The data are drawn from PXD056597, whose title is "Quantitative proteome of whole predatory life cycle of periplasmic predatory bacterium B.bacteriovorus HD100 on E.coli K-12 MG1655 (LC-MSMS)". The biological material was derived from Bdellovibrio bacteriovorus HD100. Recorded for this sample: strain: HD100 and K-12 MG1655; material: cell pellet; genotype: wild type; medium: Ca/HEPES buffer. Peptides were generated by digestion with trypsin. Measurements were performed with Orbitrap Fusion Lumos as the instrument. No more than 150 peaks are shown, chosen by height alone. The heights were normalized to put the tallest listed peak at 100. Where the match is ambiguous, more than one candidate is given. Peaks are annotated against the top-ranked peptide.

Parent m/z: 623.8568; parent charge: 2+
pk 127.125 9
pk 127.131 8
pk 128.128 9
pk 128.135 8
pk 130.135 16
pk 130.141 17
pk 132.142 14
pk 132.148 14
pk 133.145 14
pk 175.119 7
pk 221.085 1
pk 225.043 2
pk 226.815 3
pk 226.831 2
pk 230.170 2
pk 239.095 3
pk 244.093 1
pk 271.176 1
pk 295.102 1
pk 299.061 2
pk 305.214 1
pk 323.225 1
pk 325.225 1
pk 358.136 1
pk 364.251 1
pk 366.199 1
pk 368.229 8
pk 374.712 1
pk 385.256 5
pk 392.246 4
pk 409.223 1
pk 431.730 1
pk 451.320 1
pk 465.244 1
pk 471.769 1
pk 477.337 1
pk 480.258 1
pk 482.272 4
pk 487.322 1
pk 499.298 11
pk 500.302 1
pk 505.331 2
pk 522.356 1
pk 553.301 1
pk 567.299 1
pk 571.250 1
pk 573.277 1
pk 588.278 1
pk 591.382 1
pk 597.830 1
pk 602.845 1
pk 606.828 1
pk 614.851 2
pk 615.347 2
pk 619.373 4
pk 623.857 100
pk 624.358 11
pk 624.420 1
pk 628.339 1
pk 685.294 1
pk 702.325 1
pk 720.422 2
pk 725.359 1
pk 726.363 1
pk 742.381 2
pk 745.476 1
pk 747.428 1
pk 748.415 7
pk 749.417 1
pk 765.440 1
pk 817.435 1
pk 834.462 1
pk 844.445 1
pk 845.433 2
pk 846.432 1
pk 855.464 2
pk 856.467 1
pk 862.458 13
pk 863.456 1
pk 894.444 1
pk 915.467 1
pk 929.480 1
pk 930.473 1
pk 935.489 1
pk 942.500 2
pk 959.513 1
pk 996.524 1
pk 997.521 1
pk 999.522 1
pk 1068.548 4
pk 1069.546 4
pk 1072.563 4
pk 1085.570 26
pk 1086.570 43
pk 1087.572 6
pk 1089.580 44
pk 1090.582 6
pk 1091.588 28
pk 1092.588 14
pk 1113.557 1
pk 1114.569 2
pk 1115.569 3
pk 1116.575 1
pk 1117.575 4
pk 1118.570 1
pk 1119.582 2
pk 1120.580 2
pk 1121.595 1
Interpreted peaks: y1 +R (175.119), y3 +PL (385.256), y4 +N (499.298), y5 +E (628.339), y6 +N (742.381), y7 +I (855.464), b1 +(+304.21)-S (392.246), b2 +I (505.331), b3 +N (619.373), b4 +E (748.415), b5 +N (862.458), b6 +P (959.513), y2-NH3 (271.176), y3-NH3 (368.229), y4-NH3 (482.272), y6-NH3 (725.359), b2-H2O (487.322), b5-H2O (844.445), b5-NH3 (845.433), a1 (364.251), a2 (477.337), a3 (591.382), a4 (720.422), a5 (834.462), precursor-H2O++ (614.851), precursor-NH3++ (615.347), precursor++ (623.857), int. NEN (358.136), tag ion (305.214), tag reporter (127.125), tag reporter (127.131), tag reporter (128.128), tag reporter (128.135), tag reporter (130.135), tag reporter (130.141), tag reporter (132.142), tag reporter (132.148), tag reporter (133.145), y4 isotope (500.302), precursor++ isotope (624.358), y6-NH3 isotope (726.363), b4 isotope (749.417), b5-NH3 isotope (846.432), y7 isotope (856.467), b5 isotope (863.456)
Possible sequences:
1. (+304.21)-SINENPLR: very strong
Modified residues: a TMTpro tag on the N-terminus; Share of listed intensity explained: 57%; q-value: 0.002; Measured neutral mass: 1245.699 Da; Order taken from the database: none